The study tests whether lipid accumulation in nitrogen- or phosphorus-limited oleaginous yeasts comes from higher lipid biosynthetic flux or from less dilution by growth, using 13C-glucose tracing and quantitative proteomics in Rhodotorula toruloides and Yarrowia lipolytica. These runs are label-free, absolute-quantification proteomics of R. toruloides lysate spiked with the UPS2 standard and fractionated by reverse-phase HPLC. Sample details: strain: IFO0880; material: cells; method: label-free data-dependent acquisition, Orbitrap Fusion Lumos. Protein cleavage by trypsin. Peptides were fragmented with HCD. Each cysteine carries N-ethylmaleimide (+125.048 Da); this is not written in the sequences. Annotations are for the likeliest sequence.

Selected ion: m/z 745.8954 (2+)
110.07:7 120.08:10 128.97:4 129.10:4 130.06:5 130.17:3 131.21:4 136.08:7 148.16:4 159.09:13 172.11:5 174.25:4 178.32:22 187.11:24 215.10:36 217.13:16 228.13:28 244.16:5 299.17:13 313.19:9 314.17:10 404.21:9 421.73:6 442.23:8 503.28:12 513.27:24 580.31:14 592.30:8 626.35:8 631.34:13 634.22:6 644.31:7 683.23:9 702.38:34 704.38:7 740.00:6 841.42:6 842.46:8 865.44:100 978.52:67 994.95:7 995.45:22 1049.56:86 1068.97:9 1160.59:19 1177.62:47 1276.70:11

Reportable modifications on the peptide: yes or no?
No, nothing to report.

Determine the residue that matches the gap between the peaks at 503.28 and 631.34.
The residue mass of glutamine (Q) is 128.06, which matches the gap of 128.06.

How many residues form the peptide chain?
Residue count: 14.

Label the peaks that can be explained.
404.21,y4
503.28,y5
631.34,y6
702.38,y7
865.44,y8
978.52,y9
1049.56,y10
1177.62,y11
1276.70,y12
215.10,b2
314.17,b3
442.23,b4
513.27,b5
626.35,b6
129.10,y1-H2O
1160.59,y11-NH3
580.31,y11-H2O++
187.11,a2
228.13,internal VQ
299.17,internal VQA
313.19,internal QAI
136.08,immonium Y

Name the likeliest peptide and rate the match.
DVVQAIYAQVEGAK
Estimated probability: 99%